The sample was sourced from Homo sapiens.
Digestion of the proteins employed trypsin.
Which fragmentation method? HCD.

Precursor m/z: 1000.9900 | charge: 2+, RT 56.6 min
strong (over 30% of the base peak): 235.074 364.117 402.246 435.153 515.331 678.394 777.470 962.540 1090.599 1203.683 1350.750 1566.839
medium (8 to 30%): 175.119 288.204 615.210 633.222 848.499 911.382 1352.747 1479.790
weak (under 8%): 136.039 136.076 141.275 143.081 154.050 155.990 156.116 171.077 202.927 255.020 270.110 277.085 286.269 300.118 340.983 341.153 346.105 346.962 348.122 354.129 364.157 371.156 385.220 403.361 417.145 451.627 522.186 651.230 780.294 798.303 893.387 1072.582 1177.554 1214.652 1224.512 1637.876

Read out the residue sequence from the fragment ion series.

For the precursor at m/z 1000.9900 in charge state 2+, the neutral mass is 1999.965 Da.

Reading from the C-terminal end, the y series starts at water plus a proton (19.018):
y1 175.119: +156.101 = R
y2 288.204: +113.085 = L/I
y3 402.246: +114.042 = N
y4 515.331: +113.085 = L/I
y5 678.394: +163.063 = Y
y6 777.470: +99.076 = V
y7 848.499: +71.029 = A
y8 962.540: +114.041 = N
y9 1090.599: +128.059 = Q
y10 1203.683: +113.084 = L/I
y11 1350.750: +147.067 = F
y12 1479.790: +129.040 = E
y13 1566.839: +87.049 = S
y14 1637.876: +71.037 = A
Final y -> MH+: 363.10 = an open gap

b series from the N-terminal end, starting value H+ (1.007):
b2 235.074: +234.067 = perhaps M(+15.99) + S (order unknown)
b3 364.117: +129.043 = E
b4 435.153: +71.036 = A
b5 522.186: +87.033 = S
b6 651.230: +129.044 = E
b7 798.303: +147.073 = F
b8 911.382: +113.079 = L/I
b? 1224.512: +313.130 = an open gap

Sequence with mass gaps: {234.067}EASEFLQNAVYLNLR. Read L as L or I.

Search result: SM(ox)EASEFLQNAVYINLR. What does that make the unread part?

234.067: SM(ox), 234.067 by calculation
Peptide mass: 1999.967 Da (calculated).

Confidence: almost certain, 99%
Fragment ions:
ion	m/z
y(5)	678.394
y(9)	1090.599
y(10)	1203.683
y(8)	962.540
y(3)	402.246
y(11)	1350.750
y(4)	515.331
y(6)	777.470
y(13)	1566.839
b(2)	235.074
b(4)	435.153
b(3)	364.117
y(7)	848.499
y(12)	1479.790
y(1)	175.119
b(6)-H2O	633.222
y(2)	288.204
b(8)	911.382
int. M(ox)E	277.085
int. M(ox)EA	348.122
b(7)-H2O	780.294
b(5)	522.186
b(3)-CH4SO	300.118
b(4)-CH4SO	371.156
y(14)	1637.876
b(7)	798.303
b(11)	1224.512
b(3)-H2O	346.105
b(6)	651.230
y(3)-NH3	385.220
b(2)-CH4SO	171.077
b(4)-H2O	417.145
imm. Y	136.076